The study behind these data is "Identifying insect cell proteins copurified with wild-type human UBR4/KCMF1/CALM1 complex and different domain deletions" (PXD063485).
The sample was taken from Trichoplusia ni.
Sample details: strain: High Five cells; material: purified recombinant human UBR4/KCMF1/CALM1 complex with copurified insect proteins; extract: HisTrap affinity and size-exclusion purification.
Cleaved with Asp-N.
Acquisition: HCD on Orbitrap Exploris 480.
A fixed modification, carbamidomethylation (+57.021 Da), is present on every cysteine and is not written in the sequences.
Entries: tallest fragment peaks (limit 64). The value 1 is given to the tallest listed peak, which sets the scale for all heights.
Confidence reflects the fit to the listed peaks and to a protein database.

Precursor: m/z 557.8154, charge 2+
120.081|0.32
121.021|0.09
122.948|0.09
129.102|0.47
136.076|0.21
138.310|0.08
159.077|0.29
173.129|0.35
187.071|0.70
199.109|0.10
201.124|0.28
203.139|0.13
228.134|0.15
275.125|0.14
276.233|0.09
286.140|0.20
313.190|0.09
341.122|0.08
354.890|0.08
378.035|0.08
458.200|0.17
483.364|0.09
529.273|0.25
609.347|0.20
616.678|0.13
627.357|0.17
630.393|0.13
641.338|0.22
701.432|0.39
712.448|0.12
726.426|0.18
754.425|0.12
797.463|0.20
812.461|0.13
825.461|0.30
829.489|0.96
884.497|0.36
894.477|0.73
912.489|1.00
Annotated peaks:
y2 +IA 203.139
y6 630.393
y7 +A 701.432
y8 +Q 829.489
b2 +DA 187.071
b3 +V 286.140
b6 +QAR 641.338
b7 +L 754.425
b8 +A 825.461
b9 +S 912.489
y8-17 812.461
b9-18 894.477
a2 159.077
a7 726.426
a8 797.463
a9 884.497
internal SI-28 173.129
internal SI 201.124
internal VQ 228.134
Candidate sequences:
#1 DAVQARLASIA 99%
Mods: none
Chemical formula: C47H83N15O16
Calculated monoisotopic mass: 1113.6142 Da
Mass error: +1.8 ppm
Explained intensity: 69%
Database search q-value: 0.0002
Protein: Spectrin alpha chain isoform X1 (LOC113494614, A0A7E5VKL6)
Protein's organism: Trichoplusia ni